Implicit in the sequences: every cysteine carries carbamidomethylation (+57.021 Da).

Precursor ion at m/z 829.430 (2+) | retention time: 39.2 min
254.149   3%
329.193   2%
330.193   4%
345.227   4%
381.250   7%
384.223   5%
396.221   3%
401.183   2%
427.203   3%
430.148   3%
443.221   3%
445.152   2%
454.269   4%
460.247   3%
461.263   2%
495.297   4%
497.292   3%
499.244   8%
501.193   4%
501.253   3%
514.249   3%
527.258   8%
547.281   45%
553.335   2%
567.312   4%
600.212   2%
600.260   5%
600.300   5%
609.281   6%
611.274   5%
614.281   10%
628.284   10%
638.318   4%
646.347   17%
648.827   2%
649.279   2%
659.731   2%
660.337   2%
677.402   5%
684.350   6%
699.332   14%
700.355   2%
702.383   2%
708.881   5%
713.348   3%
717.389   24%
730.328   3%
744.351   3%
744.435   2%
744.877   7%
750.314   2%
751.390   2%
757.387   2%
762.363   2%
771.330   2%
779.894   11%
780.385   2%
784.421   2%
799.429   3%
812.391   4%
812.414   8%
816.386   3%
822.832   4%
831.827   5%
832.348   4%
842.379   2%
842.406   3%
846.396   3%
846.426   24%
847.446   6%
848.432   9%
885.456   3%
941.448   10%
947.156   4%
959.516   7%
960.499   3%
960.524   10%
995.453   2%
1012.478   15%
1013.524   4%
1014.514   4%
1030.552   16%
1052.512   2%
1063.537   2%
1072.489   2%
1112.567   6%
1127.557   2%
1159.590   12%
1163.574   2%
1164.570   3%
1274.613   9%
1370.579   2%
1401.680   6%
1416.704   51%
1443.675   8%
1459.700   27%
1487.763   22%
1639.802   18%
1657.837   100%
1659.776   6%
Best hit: VVGQDEALEAVSDAVR 90%
Modifications: none; Explained intensity: 52%; Bond coverage: 12 of 15; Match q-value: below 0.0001; Neutral mass: 1656.845 Da; Stretches of unproven order: G3-Q4, A14-R16
Labelled peaks:
y3: 345.227
b4: 384.223
y4-NH3: 443.221
y4: 460.247
b5: 499.244
y5: 547.281
a6: 600.300
b6-NH3: 611.274
b6: 628.284
y6: 646.347
b7: 699.332
y7-NH3: 700.355
y7: 717.389
y15²⁺: 779.894
a8: 784.421
b8: 812.414
y8: 846.426
b9: 941.448
y9: 959.516
b10-NH3: 995.453
b10: 1012.478
y10-NH3: 1013.524
y10: 1030.552
y11: 1159.590
y12: 1274.613
y14: 1459.700
p: 1657.837
Probably mixed in: VAAPGVTVFDDGSIPGR (2+, m/z 829.43): y3 329.193, b5 396.221, y8 816.386, y14 1416.704

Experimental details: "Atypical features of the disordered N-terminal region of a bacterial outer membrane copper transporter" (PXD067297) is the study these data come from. Taxonomy: Caulobacter vibrioides NA1000. Conditions of this sample: strain: NA1000; medium: PYE. The enzyme used for digestion was trypsin. Data were collected on timsTOF Pro.